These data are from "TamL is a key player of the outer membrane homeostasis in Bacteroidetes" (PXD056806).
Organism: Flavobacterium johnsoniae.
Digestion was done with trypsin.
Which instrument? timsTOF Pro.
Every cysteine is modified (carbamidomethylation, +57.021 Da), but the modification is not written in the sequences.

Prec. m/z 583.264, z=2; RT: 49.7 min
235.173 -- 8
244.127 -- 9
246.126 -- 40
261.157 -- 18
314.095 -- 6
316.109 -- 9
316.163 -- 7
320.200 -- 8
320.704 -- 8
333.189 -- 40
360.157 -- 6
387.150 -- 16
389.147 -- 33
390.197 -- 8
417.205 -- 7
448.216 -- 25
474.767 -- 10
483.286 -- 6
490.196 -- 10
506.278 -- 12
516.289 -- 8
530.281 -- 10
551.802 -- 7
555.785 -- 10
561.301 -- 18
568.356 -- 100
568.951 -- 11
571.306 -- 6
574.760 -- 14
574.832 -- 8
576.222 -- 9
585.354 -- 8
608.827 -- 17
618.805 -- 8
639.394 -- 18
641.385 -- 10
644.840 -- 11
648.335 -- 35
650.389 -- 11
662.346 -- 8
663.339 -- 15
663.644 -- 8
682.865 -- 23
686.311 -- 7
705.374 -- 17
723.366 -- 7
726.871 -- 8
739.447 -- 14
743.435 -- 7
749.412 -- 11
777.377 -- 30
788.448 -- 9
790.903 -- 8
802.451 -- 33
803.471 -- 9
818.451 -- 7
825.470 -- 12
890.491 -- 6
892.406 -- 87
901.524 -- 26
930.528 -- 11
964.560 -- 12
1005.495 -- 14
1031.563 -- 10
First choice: CLDESIDWK
Confidence: near certain
Monoisotopic mass: 1164.5121 Da; Matched intensity: 34%; Cleavages seen: 7 of 8; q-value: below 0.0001; Source protein: chitinase (SAMN05444388_102313, A0A1M5IZ07); Species: Flavobacterium johnsoniae; Order not fixed by the main ion series: W8-K9
What each peak is:
m/z 246.126: a2
m/z 316.163: y2-NH3
m/z 333.189: y2
m/z 389.147: b3
m/z 448.216: y3
m/z 561.301: y4
m/z 574.760: prec-NH3^2
m/z 648.335: y5
m/z 777.377: y6
m/z 892.406: y7
m/z 1005.495: y8
Likely also present: FLAQADAEVYAPAKPR (3+), giving b2 261.157, y5 568.356, y6 639.394, y7 802.451, y8 901.524